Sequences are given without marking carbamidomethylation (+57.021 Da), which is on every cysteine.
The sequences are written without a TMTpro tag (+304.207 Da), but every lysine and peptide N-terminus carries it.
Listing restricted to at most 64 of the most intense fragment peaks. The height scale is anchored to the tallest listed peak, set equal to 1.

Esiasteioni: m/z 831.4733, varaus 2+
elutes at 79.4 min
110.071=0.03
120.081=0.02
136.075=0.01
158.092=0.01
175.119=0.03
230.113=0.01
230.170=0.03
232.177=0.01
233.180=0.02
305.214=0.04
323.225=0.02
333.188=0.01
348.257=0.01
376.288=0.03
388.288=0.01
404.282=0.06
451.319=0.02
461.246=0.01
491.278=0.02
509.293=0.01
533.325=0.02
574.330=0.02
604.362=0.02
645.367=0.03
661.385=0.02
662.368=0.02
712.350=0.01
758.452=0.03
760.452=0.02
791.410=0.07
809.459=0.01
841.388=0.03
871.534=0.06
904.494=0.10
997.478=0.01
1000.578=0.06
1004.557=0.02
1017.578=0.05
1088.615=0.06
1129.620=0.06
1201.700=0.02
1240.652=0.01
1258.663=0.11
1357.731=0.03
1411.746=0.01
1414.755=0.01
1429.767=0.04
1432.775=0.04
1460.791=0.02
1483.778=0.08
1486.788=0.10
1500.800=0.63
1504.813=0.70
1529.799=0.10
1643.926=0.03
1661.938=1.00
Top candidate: VEEELLALQTGR - 99%
Monoisotopic mass: 1660.9320 Da | Mass error: +0.0 ppm | Explained intensity: 47% | Cleavages seen: 10 of 11 | Neutral mass: 1660.932 Da | Stretches of unproven order: T10-G11
Peak identities:
110.071=0.03 <?>
120.081=0.02 <?>
136.075=0.01 <?>
158.092=0.01 <y1-NH3>
175.119=0.03 <y1>
230.113=0.01 <?>
230.170=0.03 <?>
232.177=0.01 <?>
233.180=0.02 <?>
305.214=0.04 <whole tag>
323.225=0.02 <?>
333.188=0.01 <y3>
348.257=0.01 <?>
376.288=0.03 <a1>
388.288=0.01 <?>
404.282=0.06 <b1>
451.319=0.02 <?>
461.246=0.01 <y4>
491.278=0.02 <?>
509.293=0.01 <?>
533.325=0.02 <b2>
574.330=0.02 <y5>
604.362=0.02 <?>
645.367=0.03 <y6>
661.385=0.02 <?>
662.368=0.02 <b3>
712.350=0.01 <?>
758.452=0.03 <y7>
760.452=0.02 <?>
791.410=0.07 <b4>
809.459=0.01 <?>
841.388=0.03 <?>
871.534=0.06 <y8>
904.494=0.10 <b5>
997.478=0.01 <?>
1000.578=0.06 <y9>
1004.557=0.02 <?>
1017.578=0.05 <b6>
1088.615=0.06 <b7>
1129.620=0.06 <y10>
1201.700=0.02 <b8>
1240.652=0.01 <y11-H2O>
1258.663=0.11 <y11>
1357.731=0.03 <?>
1411.746=0.01 <?>
1414.755=0.01 <?>
1429.767=0.04 <?>
1432.775=0.04 <?>
1460.791=0.02 <?>
1483.778=0.08 <?>
1486.788=0.10 <?>
1500.800=0.63 <?>
1504.813=0.70 <?>
1529.799=0.10 <?>
1643.926=0.03 <?>
1661.938=1.00 <p>

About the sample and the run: The biological source of the sample is Rattus norvegicus. Sample details: material: hippocampus; time: aged (70 weeks old at start); tmt mix: ethanol gavage and water gavage rats; fraction: 17. Protease: trypsin. Data acquired on Q Exactive HF.